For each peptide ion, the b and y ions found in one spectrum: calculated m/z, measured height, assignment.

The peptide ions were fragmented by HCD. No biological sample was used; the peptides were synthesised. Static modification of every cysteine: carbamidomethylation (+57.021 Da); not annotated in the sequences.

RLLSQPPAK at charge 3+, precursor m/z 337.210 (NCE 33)
598.367 [13] [b5];
470.309 [43] [b4];
412.255 [100] [y4];
383.277 [61] [b3];
315.203 [99] [y3];
270.192 [83] [b2];
218.150 [40] [y2];
206.631 [12] [y4²⁺];
147.113 [48] [y1]

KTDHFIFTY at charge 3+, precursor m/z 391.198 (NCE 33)
889.457 [5] [b7];
742.388 [29] [b6];
629.304 [76] [b5];
482.236 [69] [b4];
371.698 [15] [b6²⁺];
345.177 [3] [b3];
315.156 [24] [b5²⁺];
283.129 [6] [y2];
241.622 [8] [b4²⁺];
182.081 [100] [y1]

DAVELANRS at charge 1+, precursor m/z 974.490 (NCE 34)
869.448 [19] [b8];
859.463 [100] [y8];
788.426 [3] [y7];
713.346 [1] [b7];
689.358 [3] [y6];
599.304 [11] [b6];
560.315 [45] [y5];
528.266 [16] [b5];
447.231 [7] [y4];
415.182 [44] [b4];
376.194 [5] [y3];
286.140 [25] [b3];
262.151 [7] [y2];
187.071 [9] [b2]

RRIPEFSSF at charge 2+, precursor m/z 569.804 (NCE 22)
826.398 [32] [y7];
713.314 [53] [y6];
487.264 [48] [b8²⁺];
443.748 [39] [b7²⁺];
426.294 [25] [b3];
400.232 [24] [b6²⁺];
326.698 [100] [b5²⁺];
253.118 [18] [y2];
166.086 [37] [y1]

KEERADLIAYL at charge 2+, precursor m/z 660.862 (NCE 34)
1192.621 [3] [y10];
1189.621 [7] [b10];
1063.578 [3] [y9];
1026.558 [83] [b9];
955.521 [36] [b8];
934.536 [1] [y8];
842.437 [43] [b7];
729.353 [31] [b6];
614.326 [4] [b5];
595.314 [12] [b10²⁺];
592.370 [1] [y5];
543.289 [4] [b4];
513.783 [60] [b9²⁺];
478.264 [52] [b8²⁺];
421.722 [49] [b7²⁺];
387.187 [1] [b3];
366.202 [5] [y3];
365.180 [36] [b6²⁺];
307.666 [1] [b5²⁺];
295.165 [100] [y2];
258.145 [2] [b2];
132.102 [21] [y1]

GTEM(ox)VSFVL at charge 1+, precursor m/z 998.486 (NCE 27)
867.392 [77] [b8];
768.323 [94] [b7];
621.255 [50] [b6];
564.339 [5] [y5];
534.223 [100] [b5];
435.154 [65] [b4];
288.119 [23] [b3];
231.170 [5] [y2];
159.076 [3] [b2]

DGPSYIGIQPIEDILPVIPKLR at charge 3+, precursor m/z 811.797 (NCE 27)
957.593 [61] [y17²⁺];
935.640 [14] [y8];
931.452 [22] [b9];
901.051 [92] [y16²⁺];
872.540 [11] [y15²⁺];
822.556 [100] [y7];
815.998 [17] [y14²⁺];
803.393 [30] [b8];
751.969 [59] [y13²⁺];
690.309 [10] [b7];
633.288 [24] [b6];
626.435 [8] [y5];
520.204 [19] [b5];
513.351 [22] [y4];
468.324 [9] [y8²⁺];
411.782 [26] [y7²⁺];
357.140 [5] [b4];
270.108 [4] [b3];
175.119 [11] [y1]

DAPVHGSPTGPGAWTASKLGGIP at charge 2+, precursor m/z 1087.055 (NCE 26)
1330.617 [5] [b14];
1144.538 [8] [b13];
1029.542 [100] [y22²⁺];
1029.524 [100] [b22²⁺];
994.023 [14] [y21²⁺];
972.982 [13] [b21²⁺];
944.471 [6] [b20²⁺];
919.427 [7] [b10];
915.960 [17] [b19²⁺];
895.963 [10] [y19²⁺];
664.305 [21] [b7];
577.273 [7] [b6];
520.251 [7] [b5]

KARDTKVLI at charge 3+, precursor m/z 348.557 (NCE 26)
799.478 [7] [b7];
700.410 [15] [b6];
573.397 [2] [y5];
572.315 [37] [b5];
472.349 [1] [y4];
471.267 [5] [b4];
458.285 [100] [y8²⁺];
456.785 [52] [b8²⁺];
422.766 [4] [y7²⁺];
400.243 [48] [b7²⁺];
356.240 [1] [b3];
350.709 [22] [b6²⁺];
286.661 [3] [b5²⁺];
245.186 [31] [y2];
236.137 [4] [b4²⁺];
132.102 [95] [y1]